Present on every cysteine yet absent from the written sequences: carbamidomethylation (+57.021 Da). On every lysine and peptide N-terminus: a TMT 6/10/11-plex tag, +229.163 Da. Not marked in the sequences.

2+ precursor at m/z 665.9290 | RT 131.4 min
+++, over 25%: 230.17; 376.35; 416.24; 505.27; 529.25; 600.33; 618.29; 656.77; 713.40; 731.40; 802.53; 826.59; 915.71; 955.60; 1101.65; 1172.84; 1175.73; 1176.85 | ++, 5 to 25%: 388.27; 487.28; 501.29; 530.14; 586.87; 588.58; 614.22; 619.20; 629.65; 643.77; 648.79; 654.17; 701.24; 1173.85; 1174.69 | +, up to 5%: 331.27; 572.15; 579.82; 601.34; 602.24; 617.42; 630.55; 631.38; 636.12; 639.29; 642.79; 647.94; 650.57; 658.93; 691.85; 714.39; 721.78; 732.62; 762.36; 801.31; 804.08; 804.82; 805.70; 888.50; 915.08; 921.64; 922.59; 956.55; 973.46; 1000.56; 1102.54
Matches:
1. WLAILEK	45%
2. WIAILEK	25%
3. WIALLEK	25%
Precursor neutral mass: 1329.843 Da
Ion assignments for the leading candidate: [(376.35, "y1"), (505.27, "y2"), (618.29, "y3"), (731.40, "y4"), (802.53, "y5"), (915.71, "y6"), (416.24, "b1"), (529.25, "b2"), (600.33, "b3"), (713.40, "b4"), (826.59, "b5"), (955.60, "b6"), (487.28, "y2-H2O"), (388.27, "a1"), (501.29, "a2"), (656.77, "prec-H2O++"), (530.14, "b2 iso1"), (619.20, "y3 iso1"), (956.55, "b6 iso1")]

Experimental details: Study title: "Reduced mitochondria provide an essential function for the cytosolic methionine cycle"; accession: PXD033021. The sample derives from Paratrimastix pyriformis. The sample: material: cells; tmt channels: differential centrifugation subcellular fractions (LOPIT). The sample was digested using trypsin. Acquisition details: instrument Orbitrap Fusion, fragmentation CID. Fragment masses are of low resolution, good to about 0.5 m/z.